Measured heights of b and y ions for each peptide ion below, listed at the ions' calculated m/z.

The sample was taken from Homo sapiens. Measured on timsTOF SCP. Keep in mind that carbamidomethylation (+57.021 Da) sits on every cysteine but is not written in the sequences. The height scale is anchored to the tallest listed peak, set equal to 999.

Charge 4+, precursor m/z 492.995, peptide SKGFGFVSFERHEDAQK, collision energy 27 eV
mz 810.414 abund 666 = b8
mz 727.337 abund 365 = y6
mz 723.382 abund 824 = b7
mz 673.328 abund 785 = y11^2+
mz 624.314 abund 801 = b6
mz 623.794 abund 809 = y10^2+
mz 590.278 abund 721 = y5
mz 580.278 abund 872 = y9^2+
mz 506.744 abund 682 = y8^2+
mz 477.246 abund 460 = b5
mz 442.223 abund 999 = y7^2+
mz 420.224 abund 642 = b4
mz 346.208 abund 714 = y3
mz 273.156 abund 769 = b3

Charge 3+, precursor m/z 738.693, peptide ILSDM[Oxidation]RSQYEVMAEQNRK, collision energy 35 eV
mz 1267.610 abund 291 = y10
mz 994.452 abund 423 = y16^2+
mz 975.504 abund 259 = y8
mz 950.936 abund 370 = y15^2+
mz 893.422 abund 402 = y14^2+
mz 876.436 abund 201 = y7
mz 819.403 abund 196 = b7
mz 745.395 abund 608 = y6
mz 741.854 abund 127 = y12^2+
mz 698.338 abund 539 = y11^2+
mz 674.358 abund 312 = y5
mz 669.822 abund 476 = b11^2+
mz 634.309 abund 999 = y10^2+
mz 620.287 abund 619 = b10^2+
mz 552.777 abund 48 = y9^2+
mz 545.315 abund 338 = y4
mz 474.234 abund 555 = b8^2+
mz 438.721 abund 592 = y7^2+
mz 417.257 abund 751 = y3
mz 337.683 abund 708 = y5^2+

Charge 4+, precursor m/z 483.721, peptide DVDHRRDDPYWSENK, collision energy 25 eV
mz 1106.497 abund 28 = b9
mz 1009.445 abund 233 = b8
mz 923.426 abund 180 = y7
mz 836.361 abund 280 = b13^2+
mz 826.373 abund 189 = y6
mz 728.324 abund 444 = b11^2+
mz 663.310 abund 173 = y5
mz 635.284 abund 422 = b10^2+
mz 553.752 abund 520 = b9^2+
mz 505.226 abund 999 = b8^2+
mz 477.230 abund 740 = y4
mz 447.712 abund 271 = b7^2+
mz 390.199 abund 287 = b6^2+
mz 390.198 abund 113 = y3
mz 332.158 abund 498 = y5^2+
mz 261.156 abund 271 = y2

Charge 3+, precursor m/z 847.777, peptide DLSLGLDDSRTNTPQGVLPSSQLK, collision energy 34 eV
mz 1157.106 abund 746 = y22^2+
mz 1141.567 abund 513 = b22^2+
mz 885.437 abund 999 = b17^2+
mz 829.394 abund 558 = b8
mz 772.456 abund 331 = y7
mz 577.332 abund 603 = y11^2+
mz 475.287 abund 558 = y4

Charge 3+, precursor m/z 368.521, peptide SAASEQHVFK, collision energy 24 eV
mz 874.442 abund 671 = y7
mz 810.374 abund 438 = b8
mz 787.410 abund 431 = y6
mz 658.367 abund 465 = y5
mz 530.309 abund 547 = y4
mz 473.243 abund 233 = y8^2+
mz 446.188 abund 424 = b5
mz 437.725 abund 999 = y7^2+
mz 405.691 abund 719 = b8^2+
mz 393.250 abund 588 = y3
mz 329.687 abund 931 = y5^2+
mz 317.146 abund 301 = b4
mz 294.181 abund 828 = y2

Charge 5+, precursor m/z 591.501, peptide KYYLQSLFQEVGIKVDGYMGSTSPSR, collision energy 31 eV
mz 955.967 abund 919 = y18^2+
mz 891.938 abund 878 = y17^2+
mz 827.417 abund 524 = y16^2+
mz 785.419 abund 81 = b13^2+
mz 777.883 abund 999 = y15^2+
mz 579.248 abund 806 = y11^2+
mz 446.236 abund 838 = y4

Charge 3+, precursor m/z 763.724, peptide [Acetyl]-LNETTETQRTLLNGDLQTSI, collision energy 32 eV
mz 1329.664 abund 382 = b11
mz 1216.580 abund 422 = b10
mz 1174.631 abund 362 = y11
mz 1115.533 abund 161 = b9
mz 1073.584 abund 563 = y10
mz 985.495 abund 402 = b17^2+
mz 960.500 abund 838 = y9
mz 665.336 abund 999 = b11^2+
mz 608.794 abund 731 = b10^2+
mz 601.283 abund 127 = b5
mz 558.270 abund 677 = b9^2+
mz 500.235 abund 966 = b4

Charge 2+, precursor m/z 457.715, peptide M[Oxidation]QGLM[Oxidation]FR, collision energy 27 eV
mz 767.387 abund 999 = y6
mz 639.328 abund 709 = y5
mz 582.307 abund 558 = y4
mz 469.223 abund 954 = y3
mz 333.123 abund 664 = b3
mz 322.187 abund 608 = y2

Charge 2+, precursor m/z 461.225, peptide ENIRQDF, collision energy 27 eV
mz 792.400 abund 496 = y6
mz 756.363 abund 754 = b6
mz 678.357 abund 503 = y5
mz 641.337 abund 421 = b5
mz 565.273 abund 537 = y4
mz 513.278 abund 999 = b4
mz 409.172 abund 517 = y3
mz 281.113 abund 659 = y2